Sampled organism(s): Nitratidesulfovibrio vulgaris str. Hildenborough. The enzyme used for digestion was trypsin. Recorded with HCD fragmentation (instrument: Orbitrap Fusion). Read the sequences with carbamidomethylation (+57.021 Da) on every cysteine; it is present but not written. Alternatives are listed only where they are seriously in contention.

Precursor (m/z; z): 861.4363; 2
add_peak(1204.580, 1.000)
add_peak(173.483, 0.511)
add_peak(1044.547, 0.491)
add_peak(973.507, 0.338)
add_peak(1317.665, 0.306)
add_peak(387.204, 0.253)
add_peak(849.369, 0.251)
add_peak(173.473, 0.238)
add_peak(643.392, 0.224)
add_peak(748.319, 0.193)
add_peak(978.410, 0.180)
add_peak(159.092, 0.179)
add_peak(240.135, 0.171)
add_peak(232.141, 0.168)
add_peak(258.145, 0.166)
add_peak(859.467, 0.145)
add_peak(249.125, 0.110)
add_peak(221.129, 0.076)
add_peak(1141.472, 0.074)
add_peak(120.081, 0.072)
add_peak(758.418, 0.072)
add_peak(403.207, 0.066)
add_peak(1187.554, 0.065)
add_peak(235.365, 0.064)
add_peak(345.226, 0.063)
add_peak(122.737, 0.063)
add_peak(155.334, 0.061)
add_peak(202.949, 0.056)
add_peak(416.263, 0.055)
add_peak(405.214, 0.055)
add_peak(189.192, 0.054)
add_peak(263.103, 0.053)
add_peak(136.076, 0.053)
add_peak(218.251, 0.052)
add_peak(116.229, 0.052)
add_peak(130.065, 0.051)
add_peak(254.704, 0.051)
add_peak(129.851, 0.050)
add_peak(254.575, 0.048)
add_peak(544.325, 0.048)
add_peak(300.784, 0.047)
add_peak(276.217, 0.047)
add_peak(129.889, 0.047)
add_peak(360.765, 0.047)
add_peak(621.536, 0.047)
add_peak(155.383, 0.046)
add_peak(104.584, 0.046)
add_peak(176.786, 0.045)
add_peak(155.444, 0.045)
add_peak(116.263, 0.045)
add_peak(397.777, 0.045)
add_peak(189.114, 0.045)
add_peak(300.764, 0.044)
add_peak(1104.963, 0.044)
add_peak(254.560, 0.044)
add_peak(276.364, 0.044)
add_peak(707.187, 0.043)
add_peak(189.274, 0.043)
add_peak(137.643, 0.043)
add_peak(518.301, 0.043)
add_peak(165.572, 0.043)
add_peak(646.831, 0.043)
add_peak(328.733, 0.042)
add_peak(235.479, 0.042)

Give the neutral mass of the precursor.
1720.858 Da, from (m/z − 1.00728) × 2.

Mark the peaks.
y2 +GR 232.141, y3 +L 345.226, y4 +A 416.263, y5 +Q 544.325, y6 +V 643.392, y7 +D 758.418, y8 +T 859.467, y9 +N 973.507, y10 +A 1044.547, y11 +C 1204.580, y12 +I 1317.665, b3 +GVT 258.145, b4 +F 405.214, b5 +I 518.301, y11-17 1187.554, b3-18 240.135, b4-18 387.204, TF-28 internal 221.129, TF internal 249.125, immonium F 120.081

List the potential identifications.
GVTFICANTDVQALGR
Confidence in the match: very strong, 99%

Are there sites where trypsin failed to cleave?
Zero.